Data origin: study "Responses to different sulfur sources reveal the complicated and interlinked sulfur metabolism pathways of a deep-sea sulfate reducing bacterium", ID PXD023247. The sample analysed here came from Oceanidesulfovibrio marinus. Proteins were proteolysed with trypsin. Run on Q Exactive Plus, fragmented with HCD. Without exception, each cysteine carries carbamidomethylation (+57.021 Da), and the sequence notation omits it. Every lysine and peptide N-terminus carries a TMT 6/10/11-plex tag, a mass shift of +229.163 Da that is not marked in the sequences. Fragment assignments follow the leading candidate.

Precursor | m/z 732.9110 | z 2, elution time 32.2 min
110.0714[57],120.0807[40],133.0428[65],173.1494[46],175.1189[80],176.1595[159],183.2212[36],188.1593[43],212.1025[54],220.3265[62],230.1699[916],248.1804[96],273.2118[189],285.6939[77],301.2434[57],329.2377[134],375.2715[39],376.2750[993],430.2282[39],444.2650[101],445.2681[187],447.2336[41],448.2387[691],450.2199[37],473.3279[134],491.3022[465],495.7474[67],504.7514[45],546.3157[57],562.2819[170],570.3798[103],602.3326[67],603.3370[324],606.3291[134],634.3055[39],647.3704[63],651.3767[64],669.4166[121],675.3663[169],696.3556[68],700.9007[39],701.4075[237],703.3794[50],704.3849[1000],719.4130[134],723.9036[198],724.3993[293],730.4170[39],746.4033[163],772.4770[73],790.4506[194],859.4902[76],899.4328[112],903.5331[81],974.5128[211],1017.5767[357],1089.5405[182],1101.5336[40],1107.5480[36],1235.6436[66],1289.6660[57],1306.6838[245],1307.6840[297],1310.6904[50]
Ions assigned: 376.2750 is y1 +K | 491.3022 is y2 +D | 606.3291 is y3 +D | 719.4130 is y4 +L | 790.4506 is y5 +A | 903.5331 is y6 +L | 1017.5767 is y7 +N | 448.2387 is b1 +W(+31.99) | 562.2819 is b2 +N | 675.3663 is b3 +L | 746.4033 is b4 +A | 859.4902 is b5 +L | 974.5128 is b6 +D | 1089.5405 is b7 +D | 701.4075 is y4-H2O | 647.3704 is a3 | 723.9036 is precursor-H2O^2+ | 724.3993 is precursor-NH3^2+ | 230.1699 is tag ion
Candidate sequences:
* W(+31.99)NLALDDK [probable, 90%]
PTMs: dioxidation on W1
Elemental formula: C60[13C]8H107N13[15N]2O20
Monoisotopic mass: 1463.8026 Da
Cleavages seen: 7 of 7
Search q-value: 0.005
Protein match: Formate dehydrogenase-N subunit alpha (fdnG, A0ABX6NIA5)
Residues: 330-337
Order taken from the database: none